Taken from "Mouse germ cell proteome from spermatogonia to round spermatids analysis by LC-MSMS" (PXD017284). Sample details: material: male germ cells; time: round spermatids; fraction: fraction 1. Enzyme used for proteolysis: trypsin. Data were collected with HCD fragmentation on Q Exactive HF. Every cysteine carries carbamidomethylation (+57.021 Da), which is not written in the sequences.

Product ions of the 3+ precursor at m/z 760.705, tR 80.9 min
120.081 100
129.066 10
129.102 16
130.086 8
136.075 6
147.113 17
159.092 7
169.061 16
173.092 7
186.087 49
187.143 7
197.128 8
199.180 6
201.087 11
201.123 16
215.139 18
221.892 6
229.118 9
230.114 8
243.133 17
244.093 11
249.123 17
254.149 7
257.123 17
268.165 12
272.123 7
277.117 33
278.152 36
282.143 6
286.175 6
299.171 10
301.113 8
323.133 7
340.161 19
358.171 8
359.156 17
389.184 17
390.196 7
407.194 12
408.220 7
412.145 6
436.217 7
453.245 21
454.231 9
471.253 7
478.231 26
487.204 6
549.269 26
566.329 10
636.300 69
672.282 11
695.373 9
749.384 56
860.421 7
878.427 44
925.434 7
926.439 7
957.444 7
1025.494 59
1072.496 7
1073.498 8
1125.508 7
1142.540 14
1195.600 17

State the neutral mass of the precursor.
2279.093 Da, which is the difference m/z − 1.00728 multiplied by 3.

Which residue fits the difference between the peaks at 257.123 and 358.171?
The interval measures 101.048 and matches threonine (T), residue mass 101.048.

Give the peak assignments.
imm(F): 120.081
y1-H2O+: 129.102
y1-NH3+: 130.086
y1+: 147.113
b2-NH3+: 169.061
internal AT: 173.092
b2+: 186.087
internal TI-CO: 187.143
internal TI-H2O: 197.128
internal AE: 201.087
internal IS: 201.123
internal TI: 215.139
internal SAA: 230.114
internal LE: 243.133
internal DQ: 244.093
internal FE-CO: 249.123
b3+: 257.123
internal ATI-H2O: 268.165
internal AAE: 272.123
internal FE: 277.117
y2+: 278.152
internal ATI: 286.175
internal QGL: 299.171
internal DQG: 301.113
b4-H2O+: 340.161
b4+: 358.171
internal SAAE: 359.156
y3-H2O+: 389.184
y3+: 407.194
b5-H2O+: 453.245
b5-NH3+: 454.231
b5+: 471.253
y4+: 478.231
internal LEED: 487.204
y5+: 549.269
b6-H2O+: 566.329
y6+: 636.300
b7-H2O+: 695.373
y7+: 749.384
y8-H2O+: 860.421
y8+: 878.427
b9+: 957.444
y9+: 1025.494
b11-NH3+: 1125.508
y11+: 1195.600

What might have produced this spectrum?
GQATILEEDQGLFEISAAEMK, probability 99%

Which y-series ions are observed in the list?
y1, y2, y3, y4, y5, y6, y7, y8, y9 and y11.

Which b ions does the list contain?
b2, b3, b4, b5 and b9.